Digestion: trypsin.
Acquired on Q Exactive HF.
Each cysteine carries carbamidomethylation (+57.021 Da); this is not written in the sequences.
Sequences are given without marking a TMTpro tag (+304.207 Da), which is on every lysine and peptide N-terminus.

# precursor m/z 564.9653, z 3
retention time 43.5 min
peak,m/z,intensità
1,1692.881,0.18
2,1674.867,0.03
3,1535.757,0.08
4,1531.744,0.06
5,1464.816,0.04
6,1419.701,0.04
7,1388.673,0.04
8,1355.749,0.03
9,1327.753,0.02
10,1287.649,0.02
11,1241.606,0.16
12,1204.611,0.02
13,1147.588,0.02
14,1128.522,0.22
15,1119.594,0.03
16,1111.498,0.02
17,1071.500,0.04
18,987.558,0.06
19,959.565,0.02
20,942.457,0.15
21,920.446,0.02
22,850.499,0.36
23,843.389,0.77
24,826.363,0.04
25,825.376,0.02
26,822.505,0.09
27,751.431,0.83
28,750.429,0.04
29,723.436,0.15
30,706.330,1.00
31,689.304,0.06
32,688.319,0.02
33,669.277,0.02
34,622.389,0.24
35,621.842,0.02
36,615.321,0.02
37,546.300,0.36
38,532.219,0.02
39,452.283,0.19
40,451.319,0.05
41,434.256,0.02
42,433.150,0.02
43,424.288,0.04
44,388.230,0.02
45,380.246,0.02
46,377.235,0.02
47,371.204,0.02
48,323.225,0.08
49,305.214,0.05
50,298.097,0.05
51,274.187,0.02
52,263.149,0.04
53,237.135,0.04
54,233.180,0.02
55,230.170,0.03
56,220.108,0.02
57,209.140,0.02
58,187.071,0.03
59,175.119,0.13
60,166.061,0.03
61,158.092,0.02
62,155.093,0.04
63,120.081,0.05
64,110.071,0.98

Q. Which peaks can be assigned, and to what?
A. 175.119 -> y1 | 274.187 -> y2 | 388.230 -> y3 | 546.300 -> y5 | 706.330 -> y6 | 843.389 -> y7 | 942.457 -> y8 | 1071.500 -> y9 | 1128.522 -> y10 | 1241.606 -> y11 | 452.283 -> b1 | 622.389 -> b3 | 751.431 -> b4 | 850.499 -> b5 | 987.558 -> b6 | 1147.588 -> b7 | 1204.611 -> b8 | 1419.701 -> b10 | 158.092 -> y1-NH3 | 371.204 -> y3-NH3 | 688.319 -> y6-H2O | 689.304 -> y6-NH3 | 825.376 -> y7-H2O | 826.363 -> y7-NH3 | 1111.498 -> y10-NH3 | 1287.649 -> b9-H2O | 424.288 -> a1 | 723.436 -> a4 | 822.505 -> a5 | 959.565 -> a6 | 1119.594 -> a7 | 1692.881 -> parent | 187.071 -> int. GE | 209.140 -> int. VH-CO | 237.135 -> int. VH | 298.097 -> int. HC | 433.150 -> int. CGTN | 110.071 -> Imm-H | 120.081 -> Imm-F | 305.214 -> whole tag

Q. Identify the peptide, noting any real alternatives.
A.
* FLGEVHCGTNVR	99%

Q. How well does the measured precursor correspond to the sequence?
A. The calculated m/z comes out at 564.9652, for an error of +0.2 ppm.

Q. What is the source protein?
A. Protein-arginine deiminase type-2 (Padi2, P20717), residues 641 to 652.